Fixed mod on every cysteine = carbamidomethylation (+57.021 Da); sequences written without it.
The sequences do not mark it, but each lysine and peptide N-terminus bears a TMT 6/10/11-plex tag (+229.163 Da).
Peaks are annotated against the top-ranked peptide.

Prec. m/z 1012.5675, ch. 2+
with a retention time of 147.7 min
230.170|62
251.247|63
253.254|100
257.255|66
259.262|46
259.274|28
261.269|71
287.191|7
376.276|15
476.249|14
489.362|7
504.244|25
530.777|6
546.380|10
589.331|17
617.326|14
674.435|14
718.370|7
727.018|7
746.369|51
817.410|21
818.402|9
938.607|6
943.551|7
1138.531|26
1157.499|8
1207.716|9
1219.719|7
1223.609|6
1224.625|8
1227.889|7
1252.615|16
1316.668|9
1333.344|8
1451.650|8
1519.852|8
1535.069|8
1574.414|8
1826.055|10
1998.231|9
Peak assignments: 230.170 = intact tag, 287.191 = b1, 376.276 = y1, 476.249 = a3, 489.362 = y2, 504.244 = b3, 546.380 = y3, 589.331 = a4, 617.326 = b4, 674.435 = y4, 718.370 = a5, 746.369 = b5, 817.410 = b6, 1138.531 = b9, 1207.716 = y9
Ranking:
* GGCLEAYTGIVQGLK, 0.99
Molecular formula: C84[13C]8H152N20[15N]2O26S; Intensity explained: 36%; Backbone bonds with an ion: 10 of 14; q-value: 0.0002; Species: Mytilus galloprovincialis; Observed mass: 2023.120 Da; Order not shown by the fragments: G2-C3, Y7-G9, I10-V11

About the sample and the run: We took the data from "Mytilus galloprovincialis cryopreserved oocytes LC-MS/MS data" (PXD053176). Material from Mytilus galloprovincialis was analysed. Conditions of this sample: material: oocytes; multiplexed conditions: seawater control, DMSO 1.5 M, ethylene glycol 1.5 M, each cryoprotectant with flash freezing or monitored slow freezing; fraction: 6. The digesting enzyme was trypsin. MS/MS acquired on LTQ Orbitrap Elite.